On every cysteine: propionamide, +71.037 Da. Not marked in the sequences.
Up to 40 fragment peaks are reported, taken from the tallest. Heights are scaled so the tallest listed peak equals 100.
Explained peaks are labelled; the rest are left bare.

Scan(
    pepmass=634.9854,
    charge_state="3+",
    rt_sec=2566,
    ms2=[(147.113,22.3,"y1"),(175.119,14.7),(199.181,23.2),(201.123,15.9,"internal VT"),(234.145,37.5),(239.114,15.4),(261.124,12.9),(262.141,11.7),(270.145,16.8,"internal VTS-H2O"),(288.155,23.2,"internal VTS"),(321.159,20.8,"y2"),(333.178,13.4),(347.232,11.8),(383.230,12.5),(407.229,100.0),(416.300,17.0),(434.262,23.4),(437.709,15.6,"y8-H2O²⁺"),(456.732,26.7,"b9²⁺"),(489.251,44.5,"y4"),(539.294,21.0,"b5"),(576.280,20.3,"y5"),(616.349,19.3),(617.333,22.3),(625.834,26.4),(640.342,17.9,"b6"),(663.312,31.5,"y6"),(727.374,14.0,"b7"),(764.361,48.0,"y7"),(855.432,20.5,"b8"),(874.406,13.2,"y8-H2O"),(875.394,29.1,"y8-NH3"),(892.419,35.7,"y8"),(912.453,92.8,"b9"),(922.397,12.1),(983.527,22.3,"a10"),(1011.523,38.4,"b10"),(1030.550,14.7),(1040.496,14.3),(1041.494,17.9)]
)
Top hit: RGPEVTSQGVQTSSPACK, very strong, 99%
Mods: only the fixed ones
Monoisotopic mass: 1901.9265 Da
Mass error: +4.1 ppm
Share of listed intensity explained: 58%
Protein's organism: Homo sapiens
Neutral mass: 1901.934 Da

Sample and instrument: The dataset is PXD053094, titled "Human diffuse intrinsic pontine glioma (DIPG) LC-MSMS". Sample: Homo sapiens. The sample: material: anti-Flag immunoprecipitate from whole-cell lysate; extract: Flag affinity pull-down, SDS-PAGE gel bands. Enzyme: trypsin. Run on Q Exactive HF, fragmented with HCD.